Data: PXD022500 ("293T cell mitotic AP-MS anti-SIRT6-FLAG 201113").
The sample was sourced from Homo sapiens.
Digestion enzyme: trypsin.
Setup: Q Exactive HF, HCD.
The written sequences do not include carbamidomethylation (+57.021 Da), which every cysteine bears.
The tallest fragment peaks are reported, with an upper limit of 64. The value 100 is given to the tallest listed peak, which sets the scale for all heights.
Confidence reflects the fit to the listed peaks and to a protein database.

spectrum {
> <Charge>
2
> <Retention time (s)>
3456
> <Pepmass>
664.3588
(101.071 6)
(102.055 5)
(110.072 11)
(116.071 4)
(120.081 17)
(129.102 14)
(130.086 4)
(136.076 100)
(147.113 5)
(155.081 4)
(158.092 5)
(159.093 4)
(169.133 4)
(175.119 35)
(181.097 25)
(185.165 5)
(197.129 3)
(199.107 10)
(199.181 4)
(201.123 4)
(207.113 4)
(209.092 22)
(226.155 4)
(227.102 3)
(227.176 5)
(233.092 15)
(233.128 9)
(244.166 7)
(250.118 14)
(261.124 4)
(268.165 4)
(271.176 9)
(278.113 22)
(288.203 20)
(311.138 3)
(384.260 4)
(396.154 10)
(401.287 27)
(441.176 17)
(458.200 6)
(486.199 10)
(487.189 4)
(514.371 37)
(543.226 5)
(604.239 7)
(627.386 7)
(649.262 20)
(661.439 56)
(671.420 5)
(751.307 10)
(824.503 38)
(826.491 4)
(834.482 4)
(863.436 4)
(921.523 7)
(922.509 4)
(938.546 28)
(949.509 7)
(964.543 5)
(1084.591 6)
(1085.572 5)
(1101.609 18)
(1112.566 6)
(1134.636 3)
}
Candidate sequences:
* EPYNYFLLLR | confident, 99%
Modified residues: none
Formula: C65H94N14O16
Monoisotopic mass: 1326.6972 Da
Mass error: +4.4 ppm
Backbone bonds with an ion: 8 of 9
Source protein: Transformation/transcription domain-associated protein (TRRAP, Q9Y4A5)
Position in protein: 752-761
Organism: Homo sapiens
Stretches of unproven order: E1-P2
Assigned peaks: a1 = 102.055, Imm-F = 120.081, Imm-Y = 136.076, y1-NH3 = 158.092, y1 = 175.119, a2 = 199.107, internal LL-CO = 199.181, b2-H2O = 209.092, b2 = 227.102, internal LL = 227.176, internal PY-CO = 233.128, internal YN-CO = 250.118, internal PY = 261.124, y2-NH3 = 271.176, internal YN = 278.113, y2 = 288.203, internal YF = 311.138, y3-NH3 = 384.260, y3 = 401.287, internal YNY = 441.176, b4-H2O = 486.199, y4 = 514.371, b5-H2O = 649.262, y5 = 661.439, y6 = 824.503, y7-NH3 = 921.523, y7 = 938.546, y8-NH3 = 1084.591, y8 = 1101.609